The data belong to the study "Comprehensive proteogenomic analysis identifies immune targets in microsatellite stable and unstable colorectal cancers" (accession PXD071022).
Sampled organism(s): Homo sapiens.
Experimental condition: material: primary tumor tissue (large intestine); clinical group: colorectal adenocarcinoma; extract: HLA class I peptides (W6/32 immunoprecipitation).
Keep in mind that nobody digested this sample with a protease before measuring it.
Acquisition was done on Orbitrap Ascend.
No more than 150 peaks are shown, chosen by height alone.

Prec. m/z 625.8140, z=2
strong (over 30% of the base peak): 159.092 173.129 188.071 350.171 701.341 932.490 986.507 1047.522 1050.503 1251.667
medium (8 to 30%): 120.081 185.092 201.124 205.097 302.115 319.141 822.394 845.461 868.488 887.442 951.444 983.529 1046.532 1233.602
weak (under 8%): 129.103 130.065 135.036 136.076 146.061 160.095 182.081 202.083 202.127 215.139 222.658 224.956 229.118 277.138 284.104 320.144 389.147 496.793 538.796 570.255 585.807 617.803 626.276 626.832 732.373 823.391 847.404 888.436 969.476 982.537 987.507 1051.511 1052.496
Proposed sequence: TVVERM(ox)LSNW
Chance of being right: 0.99
Chemical formula: C54H87N15O17S
Matched intensity: 57%
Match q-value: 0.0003
Protein: Plexin-B2 (PLXNB2, O15031)
Protein positions: 1395-1404
Species: Homo sapiens
What each peak is: a2 = 173.129, y8 = 1050.503, y8-CH4SO = 986.507, immonium W = 159.092, b8 = 932.490, b2 = 201.124, b9 = 1046.532, y1 = 205.097, b7 = 845.461, y7 = 951.444, y2 = 319.141, y7-CH4SO = 887.442, y2-NH3 = 302.115, b8-CH4SO = 868.488, y6 = 822.394, b9-CH4SO = 982.537, b6 = 732.373, y3-NH3 = 389.147, int SN = 202.083, int VE = 229.118, b2 M+1 = 202.127, immonium W M+1 = 160.095, y6 M+1 = 823.391, y2 M+1 = 320.144, y8-CH4SO M+1 = 987.507, y8 M+1 = 1051.511